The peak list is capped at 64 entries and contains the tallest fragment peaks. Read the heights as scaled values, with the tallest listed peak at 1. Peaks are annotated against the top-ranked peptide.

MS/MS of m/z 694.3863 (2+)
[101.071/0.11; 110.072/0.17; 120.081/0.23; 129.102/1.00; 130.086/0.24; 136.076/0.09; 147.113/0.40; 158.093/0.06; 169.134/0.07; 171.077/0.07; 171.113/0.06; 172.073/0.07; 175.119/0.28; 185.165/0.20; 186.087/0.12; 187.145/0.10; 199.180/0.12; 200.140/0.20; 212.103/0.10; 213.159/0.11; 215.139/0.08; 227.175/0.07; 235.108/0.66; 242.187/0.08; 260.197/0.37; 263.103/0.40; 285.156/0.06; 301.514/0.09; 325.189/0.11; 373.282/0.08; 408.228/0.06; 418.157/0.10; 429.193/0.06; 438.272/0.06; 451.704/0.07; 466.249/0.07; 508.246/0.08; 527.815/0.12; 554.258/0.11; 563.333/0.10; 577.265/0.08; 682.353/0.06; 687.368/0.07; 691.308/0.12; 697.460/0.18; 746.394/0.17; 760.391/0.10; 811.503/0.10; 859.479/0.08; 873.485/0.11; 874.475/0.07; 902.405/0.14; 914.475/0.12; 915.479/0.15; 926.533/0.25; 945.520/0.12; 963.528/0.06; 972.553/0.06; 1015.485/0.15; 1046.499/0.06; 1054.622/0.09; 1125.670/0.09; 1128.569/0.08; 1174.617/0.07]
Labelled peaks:
147.113	y1 +K
260.197	y2 +I
373.282	y3 +I
697.460	y6 +PNL
811.503	y7 +N
926.533	y8 +D
1054.622	y9 +K
527.815	y9^2+
1125.670	y10 +A
563.333	y10^2+
263.103	b2 +DF
577.265	b5 +AKD
691.308	b6 +N
902.405	b8 +PN
451.704	b8^2+
1015.485	b9 +L
508.246	b9^2+
1128.569	b10 +I
129.102	y1-H2O
130.086	y1-NH3
242.187	y2-H2O
235.108	a2
199.180	int(LI-CO)
200.140	int(AK)
212.103	int(NP)
227.175	int(LI)
325.189	int(PNL)
438.272	int(PNLI)
120.081	immonium F
Rank 1: DFAKDNPNLIIK (0.99)
Modifications: none | Formula: C63H102N16O19 | Monoisotopic mass: 1386.7507 Da | Precursor mass error: +5.3 ppm | Intensity explained: 63% | Cleavages seen: 9 of 11 | Protein match: Large ribosomal subunit protein uL10 (rplJ, A0ABY6I9W9) | Location: 95-106 | Taxon: Streptomyces peucetius | Neutral mass: 1386.758 Da | Residues whose order the peaks leave open: D1-F2, P7-N8

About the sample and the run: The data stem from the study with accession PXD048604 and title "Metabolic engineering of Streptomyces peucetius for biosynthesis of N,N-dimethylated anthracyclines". Origin (species): Streptomyces peucetius subsp. caesius. The enzyme used for digestion was trypsin. Acquisition details: instrument Q Exactive HF, fragmentation HCD.